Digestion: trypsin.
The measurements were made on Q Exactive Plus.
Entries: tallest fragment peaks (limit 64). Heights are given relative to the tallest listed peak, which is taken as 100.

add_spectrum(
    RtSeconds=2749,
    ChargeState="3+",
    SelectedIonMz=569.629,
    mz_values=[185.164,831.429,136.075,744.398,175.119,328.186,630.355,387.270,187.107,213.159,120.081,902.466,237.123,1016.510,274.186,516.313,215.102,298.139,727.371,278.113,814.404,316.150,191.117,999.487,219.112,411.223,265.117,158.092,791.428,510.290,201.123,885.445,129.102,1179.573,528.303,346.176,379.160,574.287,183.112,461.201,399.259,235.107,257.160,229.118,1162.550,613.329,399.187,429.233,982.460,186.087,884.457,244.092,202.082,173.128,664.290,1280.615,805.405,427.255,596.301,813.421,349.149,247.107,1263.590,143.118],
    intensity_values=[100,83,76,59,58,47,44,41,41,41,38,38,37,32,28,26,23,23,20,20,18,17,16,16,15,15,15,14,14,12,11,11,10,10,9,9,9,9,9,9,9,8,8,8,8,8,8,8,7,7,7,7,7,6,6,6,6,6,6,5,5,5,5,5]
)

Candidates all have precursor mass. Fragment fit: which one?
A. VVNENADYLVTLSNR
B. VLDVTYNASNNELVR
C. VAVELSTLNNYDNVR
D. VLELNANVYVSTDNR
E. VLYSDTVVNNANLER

Candidate B. Match counts for b and y ions: 1 for A, 16 for B, 2 for C, 3 for D and 2 for E.

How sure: confident
Annotation: 175.119 = y1 +R, 274.186 = y2 +V, 387.270 = y3 +L, 516.313 = y4 +E, 630.355 = y5 +N, 744.398 = y6 +N, 831.429 = y7 +S, 902.466 = y8 +A, 1016.510 = y9 +N, 1179.573 = y10 +Y, 1280.615 = y11 +T, 213.159 = b2 +VL, 328.186 = b3 +D, 427.255 = b4 +V, 528.303 = b5 +T, 805.405 = b7 +YN, 158.092 = y1-NH3, 257.160 = y2-NH3, 613.329 = y5-NH3, 727.371 = y6-NH3, 813.421 = y7-H2O, 814.404 = y7-NH3, 884.457 = y8-H2O, 885.445 = y8-NH3, 999.487 = y9-NH3, 1162.550 = y10-NH3, 1263.590 = y11-NH3, 510.290 = b5-H2O, 185.164 = a2, 399.259 = a4, 173.128 = internal VT-CO, 183.112 = internal VT-H2O, 186.087 = internal NA, 187.107 = internal DV-CO, 201.123 = internal VT, 202.082 = internal SN, 215.102 = internal DV, 229.118 = internal LD, 237.123 = internal TY-CO, 244.092 = internal NE, 247.107 = internal TY-H2O, 265.117 = internal TY, 278.113 = internal YN, 298.139 = internal DVT-H2O, 316.150 = internal DVT, 349.149 = internal YNA, 379.160 = internal TYN, 429.233 = internal LDVT, 136.075 = immonium Y